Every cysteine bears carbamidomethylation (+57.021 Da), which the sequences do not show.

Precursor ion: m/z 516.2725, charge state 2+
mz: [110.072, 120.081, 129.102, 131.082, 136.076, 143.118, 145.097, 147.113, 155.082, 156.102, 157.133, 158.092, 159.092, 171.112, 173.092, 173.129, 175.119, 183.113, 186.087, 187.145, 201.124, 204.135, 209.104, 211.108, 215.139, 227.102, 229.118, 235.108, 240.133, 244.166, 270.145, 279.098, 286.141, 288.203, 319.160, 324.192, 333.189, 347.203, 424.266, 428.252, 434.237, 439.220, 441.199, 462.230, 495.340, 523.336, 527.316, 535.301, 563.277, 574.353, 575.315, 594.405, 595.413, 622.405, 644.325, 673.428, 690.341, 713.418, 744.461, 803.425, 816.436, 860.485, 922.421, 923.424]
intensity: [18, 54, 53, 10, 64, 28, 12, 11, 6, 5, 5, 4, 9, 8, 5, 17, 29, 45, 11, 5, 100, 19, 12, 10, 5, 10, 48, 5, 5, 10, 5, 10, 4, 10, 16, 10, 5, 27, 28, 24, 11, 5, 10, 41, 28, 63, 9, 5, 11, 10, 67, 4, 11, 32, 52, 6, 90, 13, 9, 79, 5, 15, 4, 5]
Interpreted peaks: {"175.119": "y1", "347.203": "y3", "462.230": "y4", "575.315": "y5", "690.341": "y6", "803.425": "y7", "229.118": "b2", "158.092": "y1-NH3", "211.108": "b2-H2O", "324.192": "b3-H2O", "439.220": "b4-H2O", "201.124": "a2"}
Match: EVLDLDTAR (0.99)
Modifications: none | Monoisotopic mass: 1030.5295 Da | Precursor mass error: +0.9 ppm | Source protein: Sulfite reductase [NADPH] subunit beta (BJF96_g9088, A0A2J8D6Q7) | Position in protein: 191-199 | Organism: Verticillium dahliae

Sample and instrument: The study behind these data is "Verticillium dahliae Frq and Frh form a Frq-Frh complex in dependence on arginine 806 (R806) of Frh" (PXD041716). The sample originates from Verticillium dahliae JR2. The sample: strain: JR2; material: mycelium; medium: simulated xylem medium; time: 2 days; extract: GFP pull-down eluate. The digest was prepared with trypsin. The mass spectrometer was Q Exactive HF. Multiply charged fragments may be listed at their singly charged m/z, since the data were charge-deconvoluted.